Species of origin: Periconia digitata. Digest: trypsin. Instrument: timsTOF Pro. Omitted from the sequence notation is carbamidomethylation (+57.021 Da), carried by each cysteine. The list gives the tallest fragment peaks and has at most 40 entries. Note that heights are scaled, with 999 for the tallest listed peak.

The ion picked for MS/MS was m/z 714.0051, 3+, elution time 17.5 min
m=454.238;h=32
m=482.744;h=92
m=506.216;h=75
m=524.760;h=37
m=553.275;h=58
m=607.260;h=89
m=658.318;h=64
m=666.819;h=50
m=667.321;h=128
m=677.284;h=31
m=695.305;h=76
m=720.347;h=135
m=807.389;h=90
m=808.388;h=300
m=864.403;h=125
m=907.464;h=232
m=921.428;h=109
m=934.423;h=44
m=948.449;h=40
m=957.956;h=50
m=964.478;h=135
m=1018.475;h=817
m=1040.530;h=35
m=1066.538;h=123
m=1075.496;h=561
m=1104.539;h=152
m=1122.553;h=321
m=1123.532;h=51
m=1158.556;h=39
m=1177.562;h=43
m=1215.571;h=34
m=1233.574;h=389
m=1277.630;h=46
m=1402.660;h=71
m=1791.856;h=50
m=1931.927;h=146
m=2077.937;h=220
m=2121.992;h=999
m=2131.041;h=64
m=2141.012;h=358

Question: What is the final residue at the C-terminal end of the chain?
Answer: Residue: arginine (R).

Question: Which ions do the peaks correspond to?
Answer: 1018.475 (y10+); 1075.496 (y11+); 1233.574 (y13+); 1122.553 (b13+); 808.388 (b9+); 907.464 (b10+); 1104.539 (b13-H2O+); 1931.927 (y21+); 720.347 (y6+); 964.478 (b11+); 667.321 (b16++); 864.403 (y8+); 921.428 (y9+); 482.744 (b11++); 807.389 (y7+); 607.260 (y5+); 695.305 (b8+); 506.216 (y4+); 1402.660 (b17-H2O+); 658.318 (b16-H2O++); 957.956 (y21-NH3++); 666.819 (y14++); 1158.556 (y12-H2O+); 1215.571 (y13-H2O+); 454.238 (b10++)

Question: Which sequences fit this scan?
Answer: AHPGSASSIVGTGPGGSITESDR
Confidence: confident, 99%
Lower-ranked matches: n/a

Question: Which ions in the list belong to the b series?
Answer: b8, b9, b10, b11, b13 and b16.

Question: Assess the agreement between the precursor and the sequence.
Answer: Error -12.0 ppm vs. calculated m/z 714.0137.

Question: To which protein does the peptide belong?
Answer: Actin cytoskeleton-regulatory complex protein PAN1 (PDIGIT_LOCUS14831, A0A9W4XWY8), residues 722 to 744.